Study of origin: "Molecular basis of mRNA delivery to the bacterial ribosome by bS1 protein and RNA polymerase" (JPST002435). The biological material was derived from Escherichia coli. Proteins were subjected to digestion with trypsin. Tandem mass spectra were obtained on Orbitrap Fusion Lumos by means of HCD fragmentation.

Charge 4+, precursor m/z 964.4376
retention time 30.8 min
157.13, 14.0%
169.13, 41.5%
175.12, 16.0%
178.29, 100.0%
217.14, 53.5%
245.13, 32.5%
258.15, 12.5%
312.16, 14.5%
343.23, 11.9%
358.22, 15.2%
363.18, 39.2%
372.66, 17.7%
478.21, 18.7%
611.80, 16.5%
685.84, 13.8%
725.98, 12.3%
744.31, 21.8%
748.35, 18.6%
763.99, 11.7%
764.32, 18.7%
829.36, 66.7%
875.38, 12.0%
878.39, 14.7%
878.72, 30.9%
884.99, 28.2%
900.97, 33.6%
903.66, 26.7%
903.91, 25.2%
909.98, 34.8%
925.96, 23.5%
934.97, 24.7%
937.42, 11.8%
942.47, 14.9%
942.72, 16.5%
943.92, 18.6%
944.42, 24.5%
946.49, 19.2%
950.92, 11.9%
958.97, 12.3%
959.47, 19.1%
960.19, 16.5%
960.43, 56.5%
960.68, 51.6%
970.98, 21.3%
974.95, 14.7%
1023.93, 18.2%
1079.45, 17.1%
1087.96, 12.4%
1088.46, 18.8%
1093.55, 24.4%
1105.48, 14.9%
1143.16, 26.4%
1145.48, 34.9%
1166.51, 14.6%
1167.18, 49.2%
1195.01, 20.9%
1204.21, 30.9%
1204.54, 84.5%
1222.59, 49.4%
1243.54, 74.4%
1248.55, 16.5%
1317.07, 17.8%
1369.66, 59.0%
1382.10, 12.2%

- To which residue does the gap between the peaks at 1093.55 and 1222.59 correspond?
  The distance between the peaks is 129.04, which fits the residue mass of glutamate (E), 129.04.

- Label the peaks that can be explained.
  175.12 [y1], 217.14 [a2], 245.13 [b2], 312.16 [int(PVD)], 358.22 [b3], 363.18 [y3], 372.66 [y6(2+)], 478.21 [y4], 611.80 [b11(2+)], 744.31 [y6], 763.99 [y19(3+)], 764.32 [y19(3+) iso1], 829.36 [y21(3+)], 878.39 [y15(2+)], 943.92 [y16(2+)], 944.42 [y8], 960.19 [p-17(4+)], 960.43 [p-17(4+) iso1], 960.68 [p-17(4+) iso2], 1023.93 [y17(2+)], 1079.45 [y18-17(2+)], 1087.96 [y18(2+)], 1088.46 [y18(2+) iso1], 1093.55 [b10], 1145.48 [y19(2+)], 1166.51 [y30(3+)], 1195.01 [y20(2+)], 1204.21 [y31(3+)], 1204.54 [y31(3+) iso1], 1222.59 [b11], 1243.54 [y21(2+)], 1317.07 [y22(2+)], 1369.66 [b12]

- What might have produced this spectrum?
  LMLANGQHEVEFPVDQC(cam)MNFHADNLSLHEN(deam)GMR (0.98)

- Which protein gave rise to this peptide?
  L-serine dehydratase 2 (sdaB, P30744), residues 96 to 128.

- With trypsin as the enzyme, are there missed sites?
  No, none.